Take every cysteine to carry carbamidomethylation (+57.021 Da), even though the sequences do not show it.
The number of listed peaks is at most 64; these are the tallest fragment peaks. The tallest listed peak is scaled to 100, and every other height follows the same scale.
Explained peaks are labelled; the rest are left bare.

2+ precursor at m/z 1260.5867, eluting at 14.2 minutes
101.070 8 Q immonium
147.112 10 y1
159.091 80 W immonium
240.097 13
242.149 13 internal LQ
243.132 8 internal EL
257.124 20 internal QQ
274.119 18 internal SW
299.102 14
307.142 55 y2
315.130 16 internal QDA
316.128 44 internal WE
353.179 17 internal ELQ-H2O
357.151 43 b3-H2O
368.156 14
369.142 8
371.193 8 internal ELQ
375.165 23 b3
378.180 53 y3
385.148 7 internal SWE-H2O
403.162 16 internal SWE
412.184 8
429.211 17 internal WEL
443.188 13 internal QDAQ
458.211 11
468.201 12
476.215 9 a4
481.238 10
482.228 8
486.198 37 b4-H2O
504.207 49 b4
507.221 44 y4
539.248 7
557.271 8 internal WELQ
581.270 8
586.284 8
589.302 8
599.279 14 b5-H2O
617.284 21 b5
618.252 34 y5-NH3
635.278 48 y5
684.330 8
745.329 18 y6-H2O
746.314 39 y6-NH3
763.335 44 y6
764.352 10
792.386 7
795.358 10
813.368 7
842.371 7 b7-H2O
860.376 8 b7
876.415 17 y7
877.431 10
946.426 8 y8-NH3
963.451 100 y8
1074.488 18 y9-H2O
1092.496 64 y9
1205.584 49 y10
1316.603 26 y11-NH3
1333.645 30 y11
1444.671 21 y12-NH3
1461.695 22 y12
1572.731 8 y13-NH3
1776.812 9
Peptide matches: {"TSWELQDAQQQLESLQQEACK": "99%"}
Modifications: only the fixed ones | Chemical formula: C105H166N30O40S | Theoretical neutral mass: 2519.1598 Da | Precursor error: -0.4 ppm | Share of listed intensity explained: 86% | Backbone bonds with an ion: 16 of 20 | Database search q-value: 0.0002 | Precursor neutral mass: 2519.159 Da | Order not shown by the fragments: T1-W3, Q6-D7, A8-Q9

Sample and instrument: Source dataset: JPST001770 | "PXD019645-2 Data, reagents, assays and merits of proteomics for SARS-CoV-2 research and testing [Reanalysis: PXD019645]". Peptides were produced with trypsin as the protease. Note that the instrument was Orbitrap Fusion Lumos.